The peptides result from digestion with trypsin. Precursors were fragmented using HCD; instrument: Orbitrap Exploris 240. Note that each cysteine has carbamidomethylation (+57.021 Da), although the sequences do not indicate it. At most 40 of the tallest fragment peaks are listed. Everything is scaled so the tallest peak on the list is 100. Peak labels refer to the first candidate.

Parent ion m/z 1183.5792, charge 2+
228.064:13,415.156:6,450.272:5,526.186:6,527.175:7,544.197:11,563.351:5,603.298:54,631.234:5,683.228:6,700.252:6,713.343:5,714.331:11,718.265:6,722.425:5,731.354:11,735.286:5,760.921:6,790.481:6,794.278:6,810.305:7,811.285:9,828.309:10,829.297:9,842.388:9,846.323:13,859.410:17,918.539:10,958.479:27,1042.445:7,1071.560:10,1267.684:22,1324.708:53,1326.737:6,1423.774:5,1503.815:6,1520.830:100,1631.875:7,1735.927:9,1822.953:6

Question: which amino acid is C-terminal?
Lysine (K)

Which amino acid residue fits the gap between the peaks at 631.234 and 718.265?
With a residue mass of 87.032, serine (S) matches the gap of 87.031.

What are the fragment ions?
b4 = 415.156; int PVGPV = 450.272; b5-H2O = 526.186; b5-NH3 = 527.175; b5 = 544.197; int PVGPVI = 563.351; y5 = 603.298; b6 = 631.234; b7-H2O = 700.252; y6-H2O = 713.343; y6-NH3 = 714.331; b7 = 718.265; y6 = 731.354; y14(2+) = 760.921; b8-H2O = 828.309; b8-NH3 = 829.297; y7-NH3 = 842.388; b8 = 846.323; y7 = 859.410; y8 = 958.479; b10 = 1042.445; y9 = 1071.560; y11 = 1267.684; y12 = 1324.708; y13 = 1423.774; y14-NH3 = 1503.815; y14 = 1520.830; y15-NH3 = 1631.875; y16 = 1735.927; y17 = 1822.953

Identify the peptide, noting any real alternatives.
  GNDQESSQPVGPVIVQQPTEEK	99%

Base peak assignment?
m/z 1520.830 is labelled y14, which refers to the last 14 residues (PVGPVIVQQPTEEK), charge 1+.

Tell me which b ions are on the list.
b4, b5, b6, b7, b8 and b10.